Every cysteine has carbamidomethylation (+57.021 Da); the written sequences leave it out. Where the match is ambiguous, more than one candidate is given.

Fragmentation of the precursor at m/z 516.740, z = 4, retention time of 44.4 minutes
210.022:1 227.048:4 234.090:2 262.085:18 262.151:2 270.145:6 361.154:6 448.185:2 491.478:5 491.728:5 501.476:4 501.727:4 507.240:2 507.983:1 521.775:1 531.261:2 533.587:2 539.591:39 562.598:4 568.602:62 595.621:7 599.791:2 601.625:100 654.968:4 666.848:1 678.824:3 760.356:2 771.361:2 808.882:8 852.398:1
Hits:
  TCVSPYGTHCSGPLRESR (confidence 99%)
Calculated mass: 2062.9313 Da; Source protein: Adhesion G protein-coupled receptor B3 (Adgrb3, Q80ZF8); Protein's organism: Mus musculus; Measured neutral mass: 2062.931 Da
Fragment ions: 262.151 = y2, 531.261 = y9++, 599.791 = y10++, 678.824 = y12++, 760.356 = y13++, 507.240 = y13+++, 808.882 = y14++, 539.591 = y14+++, 852.398 = y15++, 568.602 = y15+++, 601.625 = y16+++, 654.968 = y17+++, 491.478 = y17++++, 262.085 = b2, 361.154 = b3, 448.185 = b4, 234.090 = a2, 491.728 = y17++++ isotope

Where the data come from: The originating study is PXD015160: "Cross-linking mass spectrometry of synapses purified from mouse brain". Sampled organism(s): Mus musculus. Protein cleavage by trypsin. Run on LTQ Orbitrap, fragmented with CID.